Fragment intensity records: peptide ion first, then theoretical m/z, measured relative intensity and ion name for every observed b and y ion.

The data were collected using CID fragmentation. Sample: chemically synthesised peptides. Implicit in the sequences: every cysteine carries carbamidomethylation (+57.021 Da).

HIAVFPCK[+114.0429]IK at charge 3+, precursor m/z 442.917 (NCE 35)
147.113 2 y(1)
251.150 2 b(2)
260.197 5 y(2)
284.666 4 b(5) 2+
322.187 1 b(3)
333.192 2 b(6) 2+
380.213 100 y(5) 2+
413.207 2 b(7) 2+
421.256 44 b(4)
453.747 6 y(6) 2+
502.335 9 y(3)
503.281 3 y(7) 2+
534.276 4 b(8) 2+
568.324 57 b(5)
590.818 3 b(9) 2+
662.365 7 y(4)
759.418 27 y(5)

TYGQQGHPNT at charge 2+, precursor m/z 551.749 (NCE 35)
265.118 30 b(2)
322.140 5 b(3)
331.161 19 y(3)
419.694 13 y(8) 2+
435.199 2 b(8) 2+
450.198 10 b(4)
468.220 5 y(4)
492.220 27 b(9) 2+
501.225 15 y(9) 2+
525.242 38 y(5)
578.257 10 b(5)
635.278 4 b(6)
653.300 10 y(6)
772.337 27 b(7)
781.359 7 y(7)
838.380 100 y(8)
1001.444 1 y(9)

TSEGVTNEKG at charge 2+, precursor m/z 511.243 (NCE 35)
189.087 24 b(2)
204.134 7 y(2)
274.637 2 y(5) 2+
318.130 10 b(3)
324.172 1 y(6) 2+
333.177 8 y(3)
352.682 2 y(7) 2+
375.151 5 b(4)
417.204 18 y(8) 2+
447.220 57 y(4)
460.720 22 y(9) 2+
473.727 23 b(9) 2+
474.219 59 b(5)
548.267 100 y(5)
575.267 8 b(6)
647.336 19 y(6)
689.310 7 b(7)
704.357 87 y(7)
818.353 13 b(8)
833.400 79 y(8)
920.432 4 y(9)

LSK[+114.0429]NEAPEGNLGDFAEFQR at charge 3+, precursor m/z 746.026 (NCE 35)
303.178 5 y(2)
399.201 3 y(6) 2+
427.722 2 b(7) 2+
443.261 5 b(3)
450.246 28 y(3)
485.225 1 y(8) 2+
520.754 2 b(9) 2+
541.767 10 y(9) 2+
557.304 11 b(4)
577.775 12 b(10) 2+
579.289 34 y(4)
598.788 4 y(10) 2+
627.299 11 y(11) 2+
634.318 40 b(11) 2+
650.326 41 y(5)
662.828 6 b(12) 2+
686.347 16 b(5)
691.820 3 y(12) 2+
720.342 28 b(13) 2+
740.347 5 y(13) 2+
757.384 43 b(6)
775.865 35 y(14) 2+
793.876 10 b(14) 2+
797.394 31 y(6)
829.394 12 b(15) 2+
840.387 3 y(15) 2+
854.437 2 b(7)
893.916 11 b(16) 2+
897.408 8 y(16) 2+
912.421 23 y(7)
967.450 7 b(17) 2+
969.442 100 y(8)
983.479 8 b(8)
1018.477 7 y(17) 2+
1031.479 13 b(18) 2+
1040.501 3 b(9)
1061.993 3 y(18) 2+
1082.526 9 y(9)
1154.544 5 b(10)
1196.569 2 y(10)
1253.591 4 y(11)

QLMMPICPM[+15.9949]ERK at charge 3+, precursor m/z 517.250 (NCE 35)
242.150 5 b(2)
303.214 14 y(2)
338.676 19 y(5) 2+
373.190 5 b(3)
418.691 19 y(6) 2+
432.257 5 y(3)
475.233 8 y(7) 2+
504.231 5 b(4)
523.760 100 y(8) 2+
589.280 46 y(9) 2+
654.800 100 y(10) 2+
676.345 62 y(5)
702.319 8 b(11) 2+
711.342 5 y(11) 2+
836.375 19 y(6)

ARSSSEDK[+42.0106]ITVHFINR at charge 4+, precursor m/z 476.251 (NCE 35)
175.119 2 y(1)
201.608 3 b(4) 2+
228.146 3 b(2)
229.463 2 y(5) 3+
245.124 3 b(5) 2+
275.161 1 y(4) 2+
289.162 3 y(2)
296.168 4 y(7) 3+
309.646 15 b(6) 2+
315.178 2 b(3)
333.863 5 y(8) 3+
339.505 2 b(9) 3+
343.690 10 y(5) 2+
367.159 14 b(7) 2+
373.188 1 b(10) 3+
390.565 20 y(9) 3+
393.224 16 y(6) 2+
402.246 12 y(3)
406.210 1 b(11) 3+
428.907 54 y(10) 3+
443.748 99 y(7) 2+
452.212 54 b(8) 2+
489.242 16 b(5)
500.290 100 y(8) 2+
500.932 55 y(12) 3+
508.754 28 b(9) 2+
529.942 6 y(13) 3+
538.614 3 b(14) 3+
549.314 4 y(4)
559.278 11 b(10) 2+
576.629 4 b(15) 3+
585.343 24 y(9) 2+
608.812 7 b(11) 2+
610.987 2 y(15) 3+
618.284 17 b(6)
642.857 88 y(10) 2+
677.341 2 b(12) 2+
686.373 2 y(5)
707.378 11 y(11) 2+
733.311 5 b(7)
750.876 9 b(13) 2+
785.442 1 y(6)
903.417 5 b(8)

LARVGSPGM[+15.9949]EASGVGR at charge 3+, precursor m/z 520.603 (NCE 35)
185.128 2 b(2)
232.140 12 y(2)
238.135 2 y(5) 2+
273.653 3 y(6) 2+
331.209 8 y(3)
338.175 2 y(7) 2+
341.230 7 b(3)
369.716 3 b(8) 2+
388.230 45 y(4)
411.692 21 y(8) 2+
440.298 5 b(4)
443.234 50 b(9) 2+
475.262 100 y(5)
488.729 57 y(10) 2+
497.319 10 b(5)
507.755 62 b(10) 2+
532.245 9 y(11) 2+
543.274 80 b(11) 2+
546.299 52 y(6)
560.756 12 y(12) 2+
584.352 44 b(6)
586.790 40 b(12) 2+
610.290 7 y(13) 2+
615.301 8 b(13) 2+
664.835 14 b(14) 2+
675.342 43 y(7)
688.341 13 y(14) 2+
693.346 2 b(15) 2+
723.860 6 y(15) 2+
738.426 15 b(8)
822.377 2 y(8)
879.399 4 y(9)
885.461 4 b(9)
1014.504 1 b(10)

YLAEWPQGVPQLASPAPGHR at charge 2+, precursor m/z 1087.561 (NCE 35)
466.252 8 y(4)
477.234 2 b(4)
634.342 13 y(6)
663.314 7 b(5)
721.374 16 y(7)
756.408 18 y(15) 2+
760.366 1 b(6)
792.411 9 y(8)
849.447 24 y(16) 2+
888.425 2 b(7)
905.495 7 y(9)
913.968 4 y(17) 2+
945.446 2 b(8)
949.487 8 y(18) 2+
1000.505 3 b(19) 2+
1033.554 1 y(10)
1044.515 33 b(9)
1130.607 100 y(11)
1229.675 4 y(12)
1269.626 1 b(11)
1286.696 9 y(13)
1382.710 3 b(12)
1414.755 2 y(14)
1453.747 5 b(13)
1511.808 49 y(15)
1540.779 4 b(14)
1697.887 1 y(16)
1708.869 3 b(16)

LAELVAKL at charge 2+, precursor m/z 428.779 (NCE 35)
132.102 34 y(1)
185.128 6 b(2)
260.197 2 y(2)
314.171 51 b(3)
331.234 1 y(3)
363.231 56 b(7) 2+
372.237 12 y(7) 2+
526.324 40 b(5)
597.361 9 b(6)
672.429 14 y(6)
725.456 100 b(7)
743.466 2 y(7)

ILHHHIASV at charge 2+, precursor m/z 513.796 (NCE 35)
205.118 16 y(2)
227.175 4 b(2)
251.150 3 b(4) 2+
263.653 2 y(5) 2+
276.155 9 y(3)
319.680 7 b(5) 2+
364.234 17 b(3)
376.222 33 b(6) 2+
389.239 6 y(4)
400.712 69 y(7) 2+
411.740 100 b(7) 2+
455.256 67 b(8) 2+
457.254 15 y(8) 2+
501.293 7 b(4)
526.298 10 y(5)
638.352 23 b(5)
663.357 21 y(6)
751.436 37 b(6)
800.416 19 y(7)
822.473 20 b(7)

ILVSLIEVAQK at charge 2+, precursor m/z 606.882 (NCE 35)
227.175 31 b(2)
275.171 9 y(2)
326.244 14 b(3)
346.208 24 y(3)
413.276 10 b(4)
444.263 1 y(8) 2+
445.277 30 y(4)
493.798 19 y(9) 2+
526.360 41 b(5)
550.340 4 y(10) 2+
574.320 46 y(5)
639.444 23 b(6)
687.404 100 y(6)
768.487 23 b(7)
800.488 20 y(7)
867.555 19 b(8)
887.520 70 y(8)
938.592 21 b(9)
986.588 86 y(9)
1066.651 19 b(10)
1099.672 3 y(10)

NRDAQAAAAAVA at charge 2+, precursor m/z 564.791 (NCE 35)
435.215 5 b(9) 2+
470.733 36 b(10) 2+
507.770 6 y(11) 2+
520.268 100 b(11) 2+
544.309 1 y(7)
727.348 1 b(7)
798.385 2 b(8)
869.422 2 b(9)
940.460 5 b(10)